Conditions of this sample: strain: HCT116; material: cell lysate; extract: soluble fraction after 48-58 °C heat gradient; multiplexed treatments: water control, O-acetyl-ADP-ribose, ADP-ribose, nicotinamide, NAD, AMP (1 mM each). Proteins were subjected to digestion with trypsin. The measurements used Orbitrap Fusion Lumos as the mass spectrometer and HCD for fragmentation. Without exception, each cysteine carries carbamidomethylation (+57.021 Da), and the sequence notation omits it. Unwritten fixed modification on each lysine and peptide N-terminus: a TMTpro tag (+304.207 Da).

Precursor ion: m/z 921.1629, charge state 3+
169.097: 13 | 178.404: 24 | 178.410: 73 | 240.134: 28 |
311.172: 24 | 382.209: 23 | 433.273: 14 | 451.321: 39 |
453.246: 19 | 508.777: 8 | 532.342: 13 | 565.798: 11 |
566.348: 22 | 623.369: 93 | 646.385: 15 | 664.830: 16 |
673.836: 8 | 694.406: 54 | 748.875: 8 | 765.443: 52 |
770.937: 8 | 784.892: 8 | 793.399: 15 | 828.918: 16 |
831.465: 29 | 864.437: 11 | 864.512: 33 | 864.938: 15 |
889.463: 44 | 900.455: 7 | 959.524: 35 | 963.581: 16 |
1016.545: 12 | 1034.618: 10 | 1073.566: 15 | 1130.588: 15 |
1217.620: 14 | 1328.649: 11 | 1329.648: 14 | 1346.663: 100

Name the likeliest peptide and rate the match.
QVNGQQGGGSEPAAAAAVVAAGDK 99%

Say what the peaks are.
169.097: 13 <internal PA> | 178.404: 24 <?> | 178.410: 73 <?> | 240.134: 28 <internal PAA> |
311.172: 24 <internal PAAA> | 382.209: 23 <internal PAAAA> | 433.273: 14 <b1> | 451.321: 39 <y1> |
453.246: 19 <internal PAAAAA> | 508.777: 8 <?> | 532.342: 13 <b2> | 565.798: 11 <?> |
566.348: 22 <y2> | 623.369: 93 <y3> | 646.385: 15 <b3> | 664.830: 16 <?> |
673.836: 8 <?> | 694.406: 54 <y4> | 748.875: 8 <?> | 765.443: 52 <y5> |
770.937: 8 <?> | 784.892: 8 <?> | 793.399: 15 <?> | 828.918: 16 <?> |
831.465: 29 <b5> | 864.437: 11 <?> | 864.512: 33 <y6> | 864.938: 15 <?> |
889.463: 44 <?> | 900.455: 7 <?> | 959.524: 35 <b6> | 963.581: 16 <y7> |
1016.545: 12 <b7> | 1034.618: 10 <y8> | 1073.566: 15 <b8> | 1130.588: 15 <b9> |
1217.620: 14 <b10> | 1328.649: 11 <b11-H2O> | 1329.648: 14 <b11-NH3> | 1346.663: 100 <b11>

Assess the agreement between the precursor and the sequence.
Error in ppm: +0.6 (calculated m/z 921.1623).

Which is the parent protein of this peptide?
Poly(U)-binding-splicing factor PUF60 (PUF60, Q9UHX1), residues 9 to 32.

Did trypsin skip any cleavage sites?
No, none.